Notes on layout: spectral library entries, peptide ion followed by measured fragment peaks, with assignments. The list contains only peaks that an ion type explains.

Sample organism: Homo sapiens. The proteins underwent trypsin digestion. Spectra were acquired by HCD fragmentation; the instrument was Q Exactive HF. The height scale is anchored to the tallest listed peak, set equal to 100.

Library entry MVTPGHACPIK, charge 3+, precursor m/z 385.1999
(84.081, 25.63) imm K-17
(86.097, 100.00) imm L/I
(104.053, 24.13) imm M
(110.071, 30.66) imm H
(129.102, 20.92) y1-18
(130.086, 19.36) y1-17
(147.113, 23.62) y1
(173.128, 11.21) int(VT-28)
(183.113, 2.98) int(VT-18)
(195.088, 2.51) int(GH)
(201.123, 12.08) int(VT)
(203.121, 24.41) a2
(231.116, 3.50) b2
(260.195, 2.94) y2
(334.681, 4.36) y6(2+)
(357.249, 4.80) y3
(363.191, 3.76) y7(2+)
(411.717, 16.24) y8(2+)
(462.241, 3.88) y9(2+)
(466.185, 4.07) int(PGHAC)
(531.292, 4.06) y5
(725.377, 4.24) y7
(822.423, 3.78) y8
ID confidence: 0.99